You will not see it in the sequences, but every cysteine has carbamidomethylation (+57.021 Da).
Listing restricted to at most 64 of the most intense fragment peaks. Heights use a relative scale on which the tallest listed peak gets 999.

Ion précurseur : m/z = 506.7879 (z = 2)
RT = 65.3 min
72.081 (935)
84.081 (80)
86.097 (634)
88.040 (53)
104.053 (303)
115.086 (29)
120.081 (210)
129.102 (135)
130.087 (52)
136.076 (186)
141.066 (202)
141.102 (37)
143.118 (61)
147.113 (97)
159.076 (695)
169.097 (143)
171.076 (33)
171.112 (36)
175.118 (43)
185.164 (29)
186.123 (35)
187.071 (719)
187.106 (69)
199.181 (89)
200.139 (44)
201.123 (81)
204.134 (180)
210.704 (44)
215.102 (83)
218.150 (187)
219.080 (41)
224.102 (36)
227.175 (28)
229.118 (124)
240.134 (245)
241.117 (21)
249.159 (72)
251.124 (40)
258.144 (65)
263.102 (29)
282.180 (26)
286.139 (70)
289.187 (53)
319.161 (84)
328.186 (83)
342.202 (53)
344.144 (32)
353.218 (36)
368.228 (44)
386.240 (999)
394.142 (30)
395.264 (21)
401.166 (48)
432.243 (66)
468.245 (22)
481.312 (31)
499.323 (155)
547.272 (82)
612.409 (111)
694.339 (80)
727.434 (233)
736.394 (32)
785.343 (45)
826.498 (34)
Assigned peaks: 72.08 [immonium V], 84.08 [immonium K-NH3], 86.10 [immonium L/I], 88.04 [a1], 129.10 [y1-H2O], 130.09 [y1-NH3], 141.10 [int PA-CO], 143.12 [int AV-CO], 147.11 [y1], 159.08 [a2], 169.10 [int PA], 171.11 [int AV], 187.07 [b2], 187.11 [int VD-CO], 199.18 [int LL-CO], 200.14 [y2-H2O], 201.12 [y2-NH3], 215.10 [int VD], 218.15 [y2], 227.18 [int LL], 229.12 [int DL], 240.13 [int PAA], 258.14 [a3], 282.18 [int LPA], 286.14 [b3], 289.19 [y3], 328.19 [int VDL], 342.20 [int DLL], 353.22 [int LPAA], 368.23 [y4-H2O], 386.24 [y4], 395.26 [int LLPA], 401.17 [b4], 499.32 [y5], 612.41 [y6], 727.43 [y7], 826.50 [y8]
Hits:
1. DAVDLLPAAK [0.99]
Modified residues: none
Error: +1.2 ppm
Explained intensity: 77%
Bonds covered: 8 of 9
Neutral mass: 1011.561 Da

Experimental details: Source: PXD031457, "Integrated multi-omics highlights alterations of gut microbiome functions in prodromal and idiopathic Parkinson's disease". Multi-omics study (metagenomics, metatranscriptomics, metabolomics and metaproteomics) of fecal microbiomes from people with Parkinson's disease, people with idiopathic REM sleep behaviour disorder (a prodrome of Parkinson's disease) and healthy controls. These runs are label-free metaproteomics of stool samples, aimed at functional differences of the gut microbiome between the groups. Conditions of this sample: organism: human gut metagenome; material: feces. Protease: trypsin. Mass spectrometer: Q Exactive HF.